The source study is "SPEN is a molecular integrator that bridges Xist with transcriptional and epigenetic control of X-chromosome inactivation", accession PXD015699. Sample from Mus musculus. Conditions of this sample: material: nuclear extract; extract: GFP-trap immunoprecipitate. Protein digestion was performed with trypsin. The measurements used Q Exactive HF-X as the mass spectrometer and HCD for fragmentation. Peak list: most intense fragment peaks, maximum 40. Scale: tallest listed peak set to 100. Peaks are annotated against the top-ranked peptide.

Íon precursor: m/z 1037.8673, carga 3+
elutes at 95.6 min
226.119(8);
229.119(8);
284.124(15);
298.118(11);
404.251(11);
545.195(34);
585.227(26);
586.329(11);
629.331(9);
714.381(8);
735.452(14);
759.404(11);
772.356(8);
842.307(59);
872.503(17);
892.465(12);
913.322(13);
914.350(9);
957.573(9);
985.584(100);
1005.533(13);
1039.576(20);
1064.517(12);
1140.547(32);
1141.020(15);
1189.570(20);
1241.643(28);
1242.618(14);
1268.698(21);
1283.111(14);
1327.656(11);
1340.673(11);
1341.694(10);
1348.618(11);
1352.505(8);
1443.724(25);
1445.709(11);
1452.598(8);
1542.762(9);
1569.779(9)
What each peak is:
404.251: y3
1241.643: y10
1443.724: y12
759.404: b7
872.503: b8
985.584: b9
1268.698: b12
1569.779: b14
284.124: int PGE
585.227: int PGEWD
Leading candidate: AAFVRDVLLPGEWDVCVTSYEMLIKEK
Match probability: 90%
Theoretical neutral mass: 3110.5821 Da; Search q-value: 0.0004; Species: Mus musculus; Residues the ladder does not order: A1-V7, P10-E12, W13-D14, C16-V17, T18-I24, K25-K27